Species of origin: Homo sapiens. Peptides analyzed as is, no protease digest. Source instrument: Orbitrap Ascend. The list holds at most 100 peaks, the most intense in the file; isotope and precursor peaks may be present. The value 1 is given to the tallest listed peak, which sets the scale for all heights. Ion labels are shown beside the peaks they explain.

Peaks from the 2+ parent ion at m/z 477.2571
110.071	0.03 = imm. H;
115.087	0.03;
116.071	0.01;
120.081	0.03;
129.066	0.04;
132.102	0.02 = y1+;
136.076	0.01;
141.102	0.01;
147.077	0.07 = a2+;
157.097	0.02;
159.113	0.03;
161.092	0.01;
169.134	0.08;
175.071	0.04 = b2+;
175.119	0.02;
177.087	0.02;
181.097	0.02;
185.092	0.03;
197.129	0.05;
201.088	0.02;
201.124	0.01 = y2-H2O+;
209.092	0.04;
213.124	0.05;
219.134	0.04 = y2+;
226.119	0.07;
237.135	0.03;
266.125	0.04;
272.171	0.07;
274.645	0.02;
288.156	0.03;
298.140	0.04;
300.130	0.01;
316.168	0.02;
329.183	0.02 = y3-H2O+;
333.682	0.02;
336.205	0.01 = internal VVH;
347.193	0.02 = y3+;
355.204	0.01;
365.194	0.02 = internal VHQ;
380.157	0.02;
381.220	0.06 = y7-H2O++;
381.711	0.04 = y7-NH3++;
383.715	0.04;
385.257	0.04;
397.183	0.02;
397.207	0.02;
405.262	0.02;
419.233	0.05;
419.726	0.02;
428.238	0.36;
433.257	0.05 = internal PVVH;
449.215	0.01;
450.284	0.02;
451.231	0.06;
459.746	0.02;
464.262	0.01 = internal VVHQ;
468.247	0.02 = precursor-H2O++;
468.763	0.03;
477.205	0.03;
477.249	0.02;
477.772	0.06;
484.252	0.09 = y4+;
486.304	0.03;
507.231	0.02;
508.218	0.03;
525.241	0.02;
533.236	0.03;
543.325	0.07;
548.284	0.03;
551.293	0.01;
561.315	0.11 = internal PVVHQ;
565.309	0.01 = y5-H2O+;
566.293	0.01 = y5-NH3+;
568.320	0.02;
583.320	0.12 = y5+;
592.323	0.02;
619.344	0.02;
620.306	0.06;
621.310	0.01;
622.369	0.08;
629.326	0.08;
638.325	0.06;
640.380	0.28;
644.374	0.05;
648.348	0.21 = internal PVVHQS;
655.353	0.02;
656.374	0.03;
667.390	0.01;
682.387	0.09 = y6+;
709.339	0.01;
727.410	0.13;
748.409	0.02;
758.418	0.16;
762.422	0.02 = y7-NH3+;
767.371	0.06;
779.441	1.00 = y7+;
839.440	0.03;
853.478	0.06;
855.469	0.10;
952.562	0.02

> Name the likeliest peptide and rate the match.
SSPVVHQSL
Probability: 99%
Likely also present: EPSPGTLPR/2 at m/z 477.26, with 175.119 (y1+), 272.171 (y2+), 385.257 (y3+), 486.304 (y4+), 543.325 (y5+), 640.380 (y6+), 727.410 (y7+)